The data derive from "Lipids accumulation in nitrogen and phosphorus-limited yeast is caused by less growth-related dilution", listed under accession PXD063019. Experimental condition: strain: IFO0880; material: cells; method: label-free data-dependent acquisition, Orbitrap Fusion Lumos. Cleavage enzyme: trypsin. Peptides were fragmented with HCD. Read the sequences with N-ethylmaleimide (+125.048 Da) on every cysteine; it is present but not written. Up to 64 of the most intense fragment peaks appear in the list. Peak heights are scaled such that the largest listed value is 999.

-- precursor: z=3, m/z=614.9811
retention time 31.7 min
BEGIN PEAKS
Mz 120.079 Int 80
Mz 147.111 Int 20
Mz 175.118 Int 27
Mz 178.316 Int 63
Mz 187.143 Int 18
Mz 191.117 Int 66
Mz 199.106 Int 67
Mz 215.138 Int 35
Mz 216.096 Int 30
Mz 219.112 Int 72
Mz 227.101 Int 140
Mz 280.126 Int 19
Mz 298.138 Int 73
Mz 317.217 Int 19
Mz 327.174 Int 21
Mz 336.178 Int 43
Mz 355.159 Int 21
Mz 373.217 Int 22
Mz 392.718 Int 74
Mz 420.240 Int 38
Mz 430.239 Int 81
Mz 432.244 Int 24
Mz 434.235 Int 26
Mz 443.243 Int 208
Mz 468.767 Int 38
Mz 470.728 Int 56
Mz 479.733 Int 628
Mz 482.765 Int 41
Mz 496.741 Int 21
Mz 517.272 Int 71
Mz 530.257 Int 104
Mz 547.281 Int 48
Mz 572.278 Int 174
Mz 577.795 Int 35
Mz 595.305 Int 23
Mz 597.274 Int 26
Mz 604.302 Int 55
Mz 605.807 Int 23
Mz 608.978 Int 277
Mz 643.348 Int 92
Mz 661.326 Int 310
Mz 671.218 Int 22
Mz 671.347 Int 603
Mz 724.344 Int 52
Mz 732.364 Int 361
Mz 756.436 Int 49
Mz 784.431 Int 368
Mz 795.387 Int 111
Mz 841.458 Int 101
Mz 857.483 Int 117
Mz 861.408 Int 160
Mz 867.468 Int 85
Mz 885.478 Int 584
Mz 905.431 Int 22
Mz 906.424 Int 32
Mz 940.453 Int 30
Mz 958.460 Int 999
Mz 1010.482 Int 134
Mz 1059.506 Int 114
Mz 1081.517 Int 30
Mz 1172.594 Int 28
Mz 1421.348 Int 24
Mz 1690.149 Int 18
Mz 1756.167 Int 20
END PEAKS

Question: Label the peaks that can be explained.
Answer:
- 175.118: y1
- 187.143: int. LT-CO
- 199.106: int. TP
- 215.138: int. LT
- 216.096: int. GTG
- 227.101: int. PE
- 280.126: int. PEA-H2O
- 298.138: int. PEA
- 327.174: b7-H2O++
- 336.178: b7++
- 355.159: int. PEAG
- 373.217: y3
- 392.718: b8++
- 430.239: y4
- 434.235: b9-H2O++
- 443.243: b9++
- 470.728: y10-H2O++
- 479.733: y10++
- 482.765: b10-H2O++
- 517.272: y5
- 530.257: y11++
- 547.281: b11-H2O++
- 572.278: b6
- 577.795: y12-H2O++
- 604.302: y6
- 608.978: p-H2O+++
- 643.348: a7
- 661.326: y7
- 671.347: b7
- 732.364: y8
- 756.436: a8
- 784.431: b8
- 857.483: a9
- 861.408: y9
- 867.468: b9-H2O
- 885.478: b9
- 940.453: y10-H2O
- 958.460: y10
- 1059.506: y11
- 1172.594: y12

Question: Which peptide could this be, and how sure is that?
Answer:
* REGTGAVLTPEAGSSGPTR - 99%

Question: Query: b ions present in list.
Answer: b6, b7, b8 and b9.

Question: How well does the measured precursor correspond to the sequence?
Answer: By calculation the m/z is 614.9817, which means an error of -0.9 ppm.

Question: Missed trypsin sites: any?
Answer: No cut occurred after R1, so the count is 1.